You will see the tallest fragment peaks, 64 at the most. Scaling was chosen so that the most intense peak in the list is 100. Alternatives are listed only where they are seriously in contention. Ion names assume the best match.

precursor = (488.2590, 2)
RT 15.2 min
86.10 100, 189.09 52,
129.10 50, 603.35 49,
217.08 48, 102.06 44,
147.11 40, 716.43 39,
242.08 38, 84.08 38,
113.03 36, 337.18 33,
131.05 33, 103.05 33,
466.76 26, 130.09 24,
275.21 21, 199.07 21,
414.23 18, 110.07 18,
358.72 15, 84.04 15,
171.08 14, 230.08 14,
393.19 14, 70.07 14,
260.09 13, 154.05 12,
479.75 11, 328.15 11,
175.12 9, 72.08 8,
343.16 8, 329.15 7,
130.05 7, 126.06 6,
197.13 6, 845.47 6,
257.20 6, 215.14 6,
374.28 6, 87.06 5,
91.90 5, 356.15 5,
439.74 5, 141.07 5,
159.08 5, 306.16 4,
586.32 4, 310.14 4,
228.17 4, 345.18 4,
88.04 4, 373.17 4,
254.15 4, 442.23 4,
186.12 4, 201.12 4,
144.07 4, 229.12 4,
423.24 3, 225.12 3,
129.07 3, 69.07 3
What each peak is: 72.08: imm(V); 84.04: imm(E-H2O); 84.08: imm(K-NH3); 86.10: imm(L/I); 87.06: imm(N); 88.04: imm(D); 102.06: imm(E); 103.05: a1; 129.10: y1-H2O; 130.09: y1-NH3; 131.05: b1; 147.11: y1; 201.12: int(ID-CO); 228.17: int(VK); 229.12: int(ID); 230.08: int(DN); 242.08: b2-H2O; 257.20: y2-H2O; 260.09: b2; 275.21: y2; 329.15: int(DNV); 343.16: int(IDN); 345.18: a3; 358.72: y6++; 373.17: b3; 374.28: y3; 414.23: y7-H2O++; 423.24: y7++; 442.23: int(IDNV); 479.75: p-NH3++; 586.32: y5-NH3; 603.35: y5; 716.43: y6; 845.47: y7
Suggested sequence: [Carbamyl]-SEIDNVKK
How sure: 99%
Chemical formula: C40H70N12O16
Theoretical neutral mass: 974.5033 Da
Share of listed intensity explained: 64%
Protein: Keratin, type II cytoskeletal 1 (KRT1, P04264)
Residues: 410-417
Species: Homo sapiens
Residues whose order the peaks leave open: D4-N5

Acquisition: Sample species: Homo sapiens. The digestion used trypsin. The spectra were recorded with HCD fragmentation.